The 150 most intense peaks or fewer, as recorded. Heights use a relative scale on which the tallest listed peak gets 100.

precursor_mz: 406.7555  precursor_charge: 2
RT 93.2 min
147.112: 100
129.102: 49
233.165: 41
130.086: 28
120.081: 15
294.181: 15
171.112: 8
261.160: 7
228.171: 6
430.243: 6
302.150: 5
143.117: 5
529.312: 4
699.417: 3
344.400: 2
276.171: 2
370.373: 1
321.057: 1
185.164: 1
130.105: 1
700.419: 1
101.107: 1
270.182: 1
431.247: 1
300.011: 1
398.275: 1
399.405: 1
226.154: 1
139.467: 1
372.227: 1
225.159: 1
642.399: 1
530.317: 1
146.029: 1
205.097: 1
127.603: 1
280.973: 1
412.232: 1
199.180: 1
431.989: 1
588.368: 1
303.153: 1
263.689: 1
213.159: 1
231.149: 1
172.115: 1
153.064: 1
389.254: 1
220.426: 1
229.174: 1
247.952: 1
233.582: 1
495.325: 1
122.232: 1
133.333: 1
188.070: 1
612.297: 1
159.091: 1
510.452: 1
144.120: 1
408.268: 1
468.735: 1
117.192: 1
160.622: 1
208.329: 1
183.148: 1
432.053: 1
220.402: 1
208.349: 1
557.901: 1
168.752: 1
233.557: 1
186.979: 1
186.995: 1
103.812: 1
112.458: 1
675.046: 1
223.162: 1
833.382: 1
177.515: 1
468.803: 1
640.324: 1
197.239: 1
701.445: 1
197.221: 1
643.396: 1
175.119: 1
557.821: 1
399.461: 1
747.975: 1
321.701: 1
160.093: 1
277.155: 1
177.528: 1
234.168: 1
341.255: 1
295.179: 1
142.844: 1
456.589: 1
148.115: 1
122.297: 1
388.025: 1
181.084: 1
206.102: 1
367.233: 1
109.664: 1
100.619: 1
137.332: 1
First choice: LGIVKPW
Probability correct: 0.90
PTMs: none
Elemental formula: C41H65N9O8
Intensity explained: 12%
Cleavages seen: 6 of 6
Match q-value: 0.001
Cleavage: one end was not made by the enzyme
Peak labels:
171.112,b2
430.243,y3
302.150,y2
143.117,a2
529.312,y4
699.417,y6
700.419,y6 13C
101.107,imm. K
431.247,y3 13C
642.399,y5
530.317,y4 13C
205.097,y1
412.232,y3-H2O
303.153,y2 13C
172.115,b2 13C
159.091,imm. W
144.120,a2 13C
321.701,y5^2+
206.102,y1 13C

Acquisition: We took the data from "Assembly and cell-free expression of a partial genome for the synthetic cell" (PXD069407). Sample conditions: material: cell-free expression reaction (PURE system); time: 16 h at 37 °C; extract: tryptic digest. Protease used: trypsin. Acquisition instrument: Q Exactive.